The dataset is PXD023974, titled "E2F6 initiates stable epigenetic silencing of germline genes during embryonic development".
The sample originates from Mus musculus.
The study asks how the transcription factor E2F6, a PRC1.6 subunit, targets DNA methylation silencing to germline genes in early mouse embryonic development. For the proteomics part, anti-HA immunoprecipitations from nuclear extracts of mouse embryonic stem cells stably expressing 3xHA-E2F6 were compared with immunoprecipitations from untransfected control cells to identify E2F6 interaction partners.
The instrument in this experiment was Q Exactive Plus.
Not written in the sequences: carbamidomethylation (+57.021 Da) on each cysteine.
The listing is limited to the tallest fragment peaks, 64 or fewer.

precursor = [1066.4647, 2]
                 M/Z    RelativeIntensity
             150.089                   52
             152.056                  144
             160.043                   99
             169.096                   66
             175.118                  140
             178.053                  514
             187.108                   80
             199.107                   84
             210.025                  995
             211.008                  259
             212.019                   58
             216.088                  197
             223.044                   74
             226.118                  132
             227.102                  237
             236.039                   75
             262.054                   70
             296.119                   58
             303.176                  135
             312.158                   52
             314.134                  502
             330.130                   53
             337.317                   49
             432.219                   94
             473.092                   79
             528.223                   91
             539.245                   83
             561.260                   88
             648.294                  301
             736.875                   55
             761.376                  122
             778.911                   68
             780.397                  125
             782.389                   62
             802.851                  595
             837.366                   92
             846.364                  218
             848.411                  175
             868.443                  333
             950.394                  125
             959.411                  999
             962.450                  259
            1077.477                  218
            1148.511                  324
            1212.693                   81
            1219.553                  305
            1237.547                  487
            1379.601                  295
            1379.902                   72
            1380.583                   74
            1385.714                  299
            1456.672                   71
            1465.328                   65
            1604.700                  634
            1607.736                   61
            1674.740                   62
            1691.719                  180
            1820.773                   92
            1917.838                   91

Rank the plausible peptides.
  DVPESPQCAADNSLSEEQR (very strong)

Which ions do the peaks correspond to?
175.12 -> y1+, 187.11 -> a2+, 199.11 -> int(PE-CO), 226.12 -> int(PQ), 227.10 -> int(PE), 296.12 -> int(PES-H2O), 303.18 -> y2+, 312.16 -> b3+, 314.13 -> int(PES), 432.22 -> y3+, 528.22 -> b5+, 539.25 -> y9++, 561.26 -> y4+, 648.29 -> y5+, 761.38 -> y6+, 802.85 -> y14++, 837.37 -> y15-H2O++, 846.36 -> y15++, 848.41 -> y7+, 950.39 -> y17-H2O++, 959.41 -> y17++, 962.45 -> y8+, 1077.48 -> y9+, 1148.51 -> y10+, 1219.55 -> y11+, 1379.60 -> y12+, 1380.58 -> y12+ isotope, 1604.70 -> y14+, 1691.72 -> y15+, 1820.77 -> y16+, 1917.84 -> y17+

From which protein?
Probable splicing factor YJU2B (Yju2b, Q9D516), residues 302 to 320.

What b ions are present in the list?
b3 and b5.

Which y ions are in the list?
y1, y2, y3, y4, y5, y6, y7, y8, y9, y10, y11, y12, y14, y15, y16 and y17.